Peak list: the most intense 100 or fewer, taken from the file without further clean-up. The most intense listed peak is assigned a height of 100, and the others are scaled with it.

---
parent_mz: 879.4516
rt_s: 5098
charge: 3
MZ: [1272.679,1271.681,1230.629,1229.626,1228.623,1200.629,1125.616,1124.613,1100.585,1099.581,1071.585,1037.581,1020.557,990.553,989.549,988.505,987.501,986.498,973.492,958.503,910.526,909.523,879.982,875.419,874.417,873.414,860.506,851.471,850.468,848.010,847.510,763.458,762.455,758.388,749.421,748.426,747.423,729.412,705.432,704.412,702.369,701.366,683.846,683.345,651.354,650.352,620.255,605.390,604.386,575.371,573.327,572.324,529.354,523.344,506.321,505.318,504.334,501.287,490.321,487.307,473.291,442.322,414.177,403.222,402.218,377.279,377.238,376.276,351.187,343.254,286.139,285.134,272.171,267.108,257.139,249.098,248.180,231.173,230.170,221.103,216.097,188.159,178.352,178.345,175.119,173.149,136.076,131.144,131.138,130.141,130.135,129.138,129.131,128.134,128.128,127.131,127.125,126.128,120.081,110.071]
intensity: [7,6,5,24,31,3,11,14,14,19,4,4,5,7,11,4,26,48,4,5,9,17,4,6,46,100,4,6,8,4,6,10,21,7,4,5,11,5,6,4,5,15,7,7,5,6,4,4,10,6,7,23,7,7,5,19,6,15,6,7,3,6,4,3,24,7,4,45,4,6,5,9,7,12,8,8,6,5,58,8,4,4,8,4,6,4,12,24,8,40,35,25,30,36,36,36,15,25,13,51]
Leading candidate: (tmt)-GDVAEGDLIEHFSQFGTVEK(tmt) [0.90]
Mods: a TMT 6/10/11-plex tag on the N-terminus and a TMT 6/10/11-plex tag on K20
Calculated mass: 2635.3535 Da
Matched intensity: 84%
Bond coverage: 18 of 19
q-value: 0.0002
Protein match: Heterogeneous nuclear ribonucleoprotein A0 (HNRNPA0, Q13151)
Position in protein: 107-126
Taxon: Homo sapiens
Measured neutral mass: 2635.333 Da
Stretches of unproven order: G1-D2
Matched peaks: 110.071 (Imm-H), 120.081 (Imm-F), 126.128 (tag reporter), 127.125 (tag reporter), 127.131 (tag reporter), 128.128 (tag reporter), 128.134 (tag reporter), 129.131 (tag reporter), 129.138 (tag reporter), 130.135 (tag reporter), 130.141 (tag reporter), 131.138 (tag reporter), 131.144 (tag reporter), 216.097 (SQ internal), 230.170 (intact tag), 231.173 (intact tag M+1), 249.098 (EH-H2O internal), 257.139 (HF-CO internal), 267.108 (EH internal), 285.134 (HF internal), 286.139 (DVA internal), 376.276 (y1), 377.279 (y1 M+1), 402.218 (b2), 403.222 (b2 M+1), 414.177 (EHF internal), 473.291 (a3), 487.307 (y2-H2O), 501.287 (b3), 505.318 (y2), 506.321 (y2 M+1), 572.324 (b4), 573.327 (b4 M+1), 604.386 (y3), 605.390 (y3 M+1), 683.345 (b11^2), 683.846 (b11^2 M+1), 701.366 (b5), 702.369 (b5 M+1), 705.432 (y4), 758.388 (b6), 762.455 (y5), 763.458 (y5 M+1), 873.414 (b7), 874.417 (b7 M+1), 875.419 (b7 M+2), 909.523 (y6), 910.526 (y6 M+1), 958.503 (a8), 986.498 (b8), 987.501 (b8 M+1), 988.505 (b8 M+2), 1020.557 (y7-NH3), 1037.581 (y7), 1071.585 (a9), 1099.581 (b9), 1100.585 (b9 M+1), 1124.613 (y8), 1125.616 (y8 M+1), 1200.629 (a10), 1228.623 (b10), 1229.626 (b10 M+1), 1230.629 (b10 M+2), 1271.681 (y9), 1272.679 (y9 M+1)

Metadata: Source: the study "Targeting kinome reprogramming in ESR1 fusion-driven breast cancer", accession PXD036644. Species in the dataset: Homo sapiens and Mus musculus. Conditions of this sample: material: patient-derived xenograft tumor; clinical group: ER-positive breast cancer; fraction: 05. Cleavage enzyme: trypsin. Peptides were fragmented with HCD and the spectra were recorded on LTQ Orbitrap.